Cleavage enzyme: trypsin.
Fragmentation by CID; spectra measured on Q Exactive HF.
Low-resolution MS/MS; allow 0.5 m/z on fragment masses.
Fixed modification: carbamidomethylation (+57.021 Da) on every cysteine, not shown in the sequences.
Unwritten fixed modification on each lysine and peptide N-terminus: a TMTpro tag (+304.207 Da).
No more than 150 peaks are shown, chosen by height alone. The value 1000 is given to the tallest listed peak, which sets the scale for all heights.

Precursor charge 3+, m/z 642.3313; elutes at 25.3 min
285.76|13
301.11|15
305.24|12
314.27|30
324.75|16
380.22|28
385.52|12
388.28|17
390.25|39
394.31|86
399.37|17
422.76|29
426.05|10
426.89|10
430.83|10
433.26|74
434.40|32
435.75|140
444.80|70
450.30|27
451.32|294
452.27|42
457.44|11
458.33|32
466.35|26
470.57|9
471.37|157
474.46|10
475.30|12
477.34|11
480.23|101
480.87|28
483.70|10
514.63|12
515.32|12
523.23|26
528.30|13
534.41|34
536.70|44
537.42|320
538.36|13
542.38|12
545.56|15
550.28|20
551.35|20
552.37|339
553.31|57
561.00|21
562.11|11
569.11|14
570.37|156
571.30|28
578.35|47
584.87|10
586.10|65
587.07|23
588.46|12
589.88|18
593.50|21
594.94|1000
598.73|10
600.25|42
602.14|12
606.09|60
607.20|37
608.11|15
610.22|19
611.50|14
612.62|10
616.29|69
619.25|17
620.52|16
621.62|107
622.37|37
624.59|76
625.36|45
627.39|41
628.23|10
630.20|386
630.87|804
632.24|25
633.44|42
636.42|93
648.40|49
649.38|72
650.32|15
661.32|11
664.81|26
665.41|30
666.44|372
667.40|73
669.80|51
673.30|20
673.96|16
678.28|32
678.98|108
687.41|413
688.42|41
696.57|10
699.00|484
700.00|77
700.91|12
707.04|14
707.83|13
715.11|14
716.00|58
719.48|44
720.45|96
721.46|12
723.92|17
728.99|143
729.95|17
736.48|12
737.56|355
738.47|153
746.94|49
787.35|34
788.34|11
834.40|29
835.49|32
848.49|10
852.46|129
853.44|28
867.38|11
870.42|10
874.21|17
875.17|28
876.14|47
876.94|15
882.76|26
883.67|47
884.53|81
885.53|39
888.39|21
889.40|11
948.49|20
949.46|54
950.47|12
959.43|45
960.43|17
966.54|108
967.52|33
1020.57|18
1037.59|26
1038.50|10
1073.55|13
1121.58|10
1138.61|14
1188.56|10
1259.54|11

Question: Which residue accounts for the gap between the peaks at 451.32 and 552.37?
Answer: Subtraction gives 101.05, which matches the residue mass of threonine (T) (101.05).

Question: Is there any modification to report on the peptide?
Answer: No reportable modification.

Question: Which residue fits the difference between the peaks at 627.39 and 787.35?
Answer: gap=159.96; residue=cysteine (C) with carbamidomethylation; residue mass=160.03

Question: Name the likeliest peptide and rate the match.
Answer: {"QHGCTANDANTK": "99%"}

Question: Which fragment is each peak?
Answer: 394.31 b4++, 433.26 b1, 435.75 b5-H2O++, 451.32 y1, 452.27 y1 M+1, 471.37 b6-H2O++, 480.23 b6++, 534.41 y2-H2O, 537.42 b7++, 552.37 y2, 570.37 b2, 571.30 b2 M+1, 594.94 b8++, 621.62 b9-H2O++ or b9-NH3++, 627.39 b3, 628.23 b3 M+1, 630.20 b9++, 636.42 precursor-H2O+++, 648.40 y3-H2O, 666.44 y3, 667.40 y3 M+1, 687.41 b10++, 719.48 y4-H2O, 720.45 y4-NH3, 721.46 y4-NH3 M+1, 728.99 b11-H2O++, 737.56 y4, 738.47 y4 M+1, 746.94 y11++, 787.35 b4, 788.34 b4 M+1, 835.49 y5-NH3, 852.46 y5, 853.44 y5 M+1, 888.39 b5, 889.40 b5 M+1, 959.43 b6, 960.43 b6 M+1, 966.54 y6, 967.52 y6 M+1, 1037.59 y7, 1038.50 y7 M+1

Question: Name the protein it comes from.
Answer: ADP-ribosylation factor GTPase-activating protein 2 (ARFGAP2, Q8N6H7), residues 94 to 105.

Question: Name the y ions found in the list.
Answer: y1, y2, y3, y4, y5, y6, y7 and y11.

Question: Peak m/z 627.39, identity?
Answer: You are looking at b3 at m/z 627.39, which corresponds to the first 3 residues (QHG), charge 1+.

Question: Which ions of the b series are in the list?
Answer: b1, b2, b3, b4, b5, b6, b7, b8, b9 and b10.